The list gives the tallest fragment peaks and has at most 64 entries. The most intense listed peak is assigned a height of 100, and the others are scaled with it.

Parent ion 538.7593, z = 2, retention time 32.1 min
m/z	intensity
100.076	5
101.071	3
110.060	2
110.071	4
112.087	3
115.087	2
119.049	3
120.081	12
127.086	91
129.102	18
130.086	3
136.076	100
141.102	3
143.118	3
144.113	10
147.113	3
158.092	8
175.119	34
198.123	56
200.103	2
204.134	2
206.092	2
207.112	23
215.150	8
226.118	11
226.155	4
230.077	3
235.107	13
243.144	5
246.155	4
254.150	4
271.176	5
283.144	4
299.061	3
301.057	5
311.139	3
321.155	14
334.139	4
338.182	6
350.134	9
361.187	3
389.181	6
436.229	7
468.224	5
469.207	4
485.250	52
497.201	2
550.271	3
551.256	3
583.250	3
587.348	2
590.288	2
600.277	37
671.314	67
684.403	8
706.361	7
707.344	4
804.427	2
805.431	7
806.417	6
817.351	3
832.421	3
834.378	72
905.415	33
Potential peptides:
1. [Carbamyl]-KAYADFYR (99%)
Formula: C50H69N13O14
Monoisotopic mass: 1075.5087 Da
Precursor mass error: -4.3 ppm
Intensity explained: 65%
Bonds covered: 7 of 7
Protein match: Cytochrome c oxidase subunit 6C (COX6C, P09669)
Observed mass: 1075.504 Da
Annotation:
100.076	5	?
101.071	3	?
110.060	2	?
110.071	4	?
112.087	3	immonium R-NH3
115.087	2	?
119.049	3	?
120.081	12	immonium F
127.086	91	?
129.102	18	?
130.086	3	?
136.076	100	immonium Y
141.102	3	?
143.118	3	?
144.113	10	a1
147.113	3	?
158.092	8	y1-NH3
175.119	34	y1
198.123	56	?
200.103	2	?
204.134	2	?
206.092	2	?
207.112	23	int AY-CO
215.150	8	a2
226.118	11	b2-NH3
226.155	4	?
230.077	3	?
235.107	13	int AY
243.144	5	b2
246.155	4	?
254.150	4	?
271.176	5	?
283.144	4	int FY-CO
299.061	3	?
301.057	5	?
311.139	3	int FY
321.155	14	y2-NH3
334.139	4	int ADF
338.182	6	y2
350.134	9	int YAD
361.187	3	?
389.181	6	b3-NH3
436.229	7	?
468.224	5	y3-NH3
469.207	4	?
485.250	52	y3
497.201	2	int YADF
550.271	3	?
551.256	3	?
583.250	3	y4-NH3
587.348	2	?
590.288	2	?
600.277	37	y4
671.314	67	y5
684.403	8	?
706.361	7	?
707.344	4	?
804.427	2	?
805.431	7	?
806.417	6	?
817.351	3	y6-NH3
832.421	3	?
834.378	72	y6
905.415	33	y7

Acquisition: This sample is of Homo sapiens origin. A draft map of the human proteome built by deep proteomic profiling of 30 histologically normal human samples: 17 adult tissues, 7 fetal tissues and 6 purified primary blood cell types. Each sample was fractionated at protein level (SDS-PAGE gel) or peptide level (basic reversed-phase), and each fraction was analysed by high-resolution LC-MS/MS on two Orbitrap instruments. Sample details: clinical group: histologically normal; time: adult; material: CD4+ T cells; extract: SDS-PAGE gel protein fractionation; method: gel fractionation, LTQ Orbitrap Velos; fraction: 03. The sample was digested using trypsin. Peptides were fragmented with HCD.